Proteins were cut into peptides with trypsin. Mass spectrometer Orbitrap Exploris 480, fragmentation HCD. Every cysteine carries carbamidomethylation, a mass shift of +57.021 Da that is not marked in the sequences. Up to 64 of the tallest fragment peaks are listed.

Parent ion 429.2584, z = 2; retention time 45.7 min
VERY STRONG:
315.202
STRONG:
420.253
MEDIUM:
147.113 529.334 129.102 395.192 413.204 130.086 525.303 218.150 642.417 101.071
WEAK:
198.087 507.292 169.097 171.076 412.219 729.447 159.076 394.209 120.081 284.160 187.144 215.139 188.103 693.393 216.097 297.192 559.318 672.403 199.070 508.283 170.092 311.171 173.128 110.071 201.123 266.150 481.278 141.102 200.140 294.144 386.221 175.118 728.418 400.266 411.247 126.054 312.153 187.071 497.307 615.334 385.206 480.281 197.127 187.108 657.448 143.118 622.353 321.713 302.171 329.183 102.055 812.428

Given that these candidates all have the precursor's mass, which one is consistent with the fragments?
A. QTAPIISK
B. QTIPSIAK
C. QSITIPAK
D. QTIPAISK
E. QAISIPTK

The answer is C. Tally of matched b and y ions: 2 for A, 3 for B, 9 for C, 2 for D and 2 for E.

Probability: 0.99
Ions assigned: 147.113 -> y1+, 218.150 -> y2+, 315.202 -> y3+, 529.334 -> y5+, 642.417 -> y6+, 321.713 -> y6++, 729.447 -> y7+, 216.097 -> b2+, 329.183 -> b3+, 129.102 -> y1-H2O+, 130.086 -> y1-NH3+, 200.140 -> y2-H2O+, 201.123 -> y2-NH3+, 297.192 -> y3-H2O+, 198.087 -> b2-H2O+, 199.070 -> b2-NH3+, 311.171 -> b3-H2O+, 312.153 -> b3-NH3+, 412.219 -> b4-H2O+, 413.204 -> b4-NH3+, 525.303 -> b5-H2O+, 622.353 -> b6-H2O+, 693.393 -> b7-H2O+, 101.071 -> a1+, 188.103 -> a2+, 420.253 -> prec-H2O++, 141.102 -> internal PA-CO, 169.097 -> internal PA, 187.144 -> internal IT-CO, 197.127 -> internal IT-H2O, 215.139 -> internal IT, 284.160 -> internal SIT-H2O, 302.171 -> internal SIT